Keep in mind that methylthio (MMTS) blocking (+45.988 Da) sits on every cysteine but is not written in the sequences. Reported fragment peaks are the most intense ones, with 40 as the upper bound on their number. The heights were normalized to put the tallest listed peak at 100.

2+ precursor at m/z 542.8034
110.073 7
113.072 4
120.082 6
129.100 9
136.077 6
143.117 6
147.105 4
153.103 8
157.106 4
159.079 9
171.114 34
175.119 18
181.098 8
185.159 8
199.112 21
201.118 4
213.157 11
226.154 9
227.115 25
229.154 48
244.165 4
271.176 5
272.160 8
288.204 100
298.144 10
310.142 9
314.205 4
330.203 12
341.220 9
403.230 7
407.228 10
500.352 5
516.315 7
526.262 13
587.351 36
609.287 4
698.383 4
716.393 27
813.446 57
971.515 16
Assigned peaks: 175.119: y1 | 288.204: y2 | 403.230: y3 | 516.315: y4 | 587.351: y5 | 716.393: y6 | 813.446: y7 | 407.228: y7^2 | 971.515: y9 | 171.114: b2 | 272.160: b3 | 271.176: y2-NH3 | 698.383: y6-H2O | 153.103: b2-H2O | 143.117: a2 | 244.165: a3
Peptide: IGTPEALDLR, confident, 99%
Calculated mass: 1083.5924 Da; Intensity explained: 58%; Cleavages seen: 9 of 9

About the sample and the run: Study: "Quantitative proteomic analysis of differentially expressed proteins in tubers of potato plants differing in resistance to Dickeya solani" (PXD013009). Sample organism: Solanum tuberosum. The study compares tuber proteomes of potato cultivars and diploid Solanum hybrid clones that are highly resistant or susceptible to the soft-rot bacterium Dickeya solani. Tubers were wounded and inoculated with bacteria, mock-inoculated with water, or left intact, and sampled 8 hours later for label-free proteomics. Experimental condition: material: tuber tissue. The protease used was trypsin. The mass spectrometer was Q Exactive.